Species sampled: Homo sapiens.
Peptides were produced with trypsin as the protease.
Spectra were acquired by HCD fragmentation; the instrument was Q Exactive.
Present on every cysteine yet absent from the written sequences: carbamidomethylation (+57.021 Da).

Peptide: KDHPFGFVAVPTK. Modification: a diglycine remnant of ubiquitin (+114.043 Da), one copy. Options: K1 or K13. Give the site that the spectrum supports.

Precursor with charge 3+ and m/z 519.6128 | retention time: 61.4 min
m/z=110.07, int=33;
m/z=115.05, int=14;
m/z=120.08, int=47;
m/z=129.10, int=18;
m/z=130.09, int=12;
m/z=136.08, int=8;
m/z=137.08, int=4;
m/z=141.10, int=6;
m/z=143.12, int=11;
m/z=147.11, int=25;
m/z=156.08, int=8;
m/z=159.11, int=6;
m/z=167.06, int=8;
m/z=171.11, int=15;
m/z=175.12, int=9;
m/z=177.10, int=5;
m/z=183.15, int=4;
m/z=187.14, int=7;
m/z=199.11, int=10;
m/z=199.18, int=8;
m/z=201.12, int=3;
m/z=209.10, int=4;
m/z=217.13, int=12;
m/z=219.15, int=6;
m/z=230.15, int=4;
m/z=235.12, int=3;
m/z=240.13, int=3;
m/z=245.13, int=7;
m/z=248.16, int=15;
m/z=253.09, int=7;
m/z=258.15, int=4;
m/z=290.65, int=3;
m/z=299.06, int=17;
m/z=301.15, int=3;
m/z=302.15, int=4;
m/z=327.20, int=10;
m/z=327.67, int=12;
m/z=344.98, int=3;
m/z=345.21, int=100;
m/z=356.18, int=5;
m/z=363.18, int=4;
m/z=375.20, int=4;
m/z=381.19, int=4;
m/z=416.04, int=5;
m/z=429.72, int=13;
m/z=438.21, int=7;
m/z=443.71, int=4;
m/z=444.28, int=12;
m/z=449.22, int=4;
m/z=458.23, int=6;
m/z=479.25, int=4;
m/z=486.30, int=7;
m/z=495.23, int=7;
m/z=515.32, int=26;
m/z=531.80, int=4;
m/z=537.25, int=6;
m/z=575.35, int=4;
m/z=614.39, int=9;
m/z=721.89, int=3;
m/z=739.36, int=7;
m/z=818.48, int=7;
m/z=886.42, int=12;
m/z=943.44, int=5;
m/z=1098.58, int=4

Ion(s) y(1) at 147.11, y(3) at 345.21 and y(5) at 515.32: match for K1, no match for K13. Localized to K1: K[+114.0429]DHPFGFVAVPTK.

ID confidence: 98%
Annotation:
* 147.11 = y(1)
* 248.16 = y(2)
* 345.21 = y(3)
* 444.28 = y(4)
* 515.32 = y(5)
* 614.39 = y(6)
* 818.48 = y(8)
* 531.80 = y(10)++
* 495.23 = b(3)
* 739.36 = b(5)
* 943.44 = b(7)
* 129.10 = y(1)-H2O
* 130.09 = y(1)-NH3
* 230.15 = y(2)-H2O
* 327.20 = y(3)-H2O
* 143.12 = internal VA-CO
* 171.11 = internal VA
* 199.11 = internal PT
* 217.13 = internal PF-CO
* 235.12 = internal HP
* 245.13 = internal PF
* 253.09 = internal DH
* 302.15 = internal PFG
* 375.20 = internal GFVA
* 449.22 = internal PFGF
* 110.07 = Imm-H
* 120.08 = Imm-F